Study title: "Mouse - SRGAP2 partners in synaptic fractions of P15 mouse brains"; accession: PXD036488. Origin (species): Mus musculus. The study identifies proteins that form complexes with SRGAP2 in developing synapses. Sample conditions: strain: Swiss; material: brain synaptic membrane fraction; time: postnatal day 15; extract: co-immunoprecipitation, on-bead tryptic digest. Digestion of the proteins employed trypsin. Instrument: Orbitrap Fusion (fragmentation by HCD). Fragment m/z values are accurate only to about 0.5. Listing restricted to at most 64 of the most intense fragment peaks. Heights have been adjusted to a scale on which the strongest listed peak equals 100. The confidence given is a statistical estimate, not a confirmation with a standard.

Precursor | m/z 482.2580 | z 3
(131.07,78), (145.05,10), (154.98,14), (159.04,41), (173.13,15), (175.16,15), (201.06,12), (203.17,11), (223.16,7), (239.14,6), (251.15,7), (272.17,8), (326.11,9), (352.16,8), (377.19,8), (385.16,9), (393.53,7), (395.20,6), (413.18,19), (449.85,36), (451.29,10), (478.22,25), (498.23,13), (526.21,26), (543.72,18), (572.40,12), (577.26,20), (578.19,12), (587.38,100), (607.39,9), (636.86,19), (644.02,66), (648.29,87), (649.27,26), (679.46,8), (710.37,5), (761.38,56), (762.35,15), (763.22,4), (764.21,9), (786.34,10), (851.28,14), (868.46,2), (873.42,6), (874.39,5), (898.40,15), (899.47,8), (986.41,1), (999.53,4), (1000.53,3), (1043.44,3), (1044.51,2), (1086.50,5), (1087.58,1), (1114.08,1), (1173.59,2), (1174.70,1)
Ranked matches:
1) SAISSTHIAVTMAR: almost certain
Mods: none
Elemental formula: C60H105N19O20S
Theoretical neutral mass: 1443.7504 Da
Precursor mass error: +1.2 ppm
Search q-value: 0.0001
From protein: Neurocan core protein (Ncan, P55066)
Protein positions: 845-858
Precursor neutral mass: 1443.752 Da
Stretches of unproven order: M12-A13
Identified fragments:
- a2, 131.07
- b2, 159.04
- y1, 175.16
- b3, 272.17
- y3, 377.19
- y8++, 449.85
- y4, 478.22
- b11-H2O++ or b11-NH3++, 526.21
- y10++, 543.72
- y5, 577.26
- y11++, 587.38
- y12++, 644.02
- y6, 648.29
- y6 M+1, 649.27
- y13++, 679.46
- y7, 761.38
- y7 M+1, 762.35
- b9, 868.46
- y8, 898.40
- y8 M+1, 899.47
- y9, 999.53
- y9 M+1, 1000.53
- y10, 1086.50
- y10 M+1, 1087.58
- y11, 1173.59
- y11 M+1, 1174.70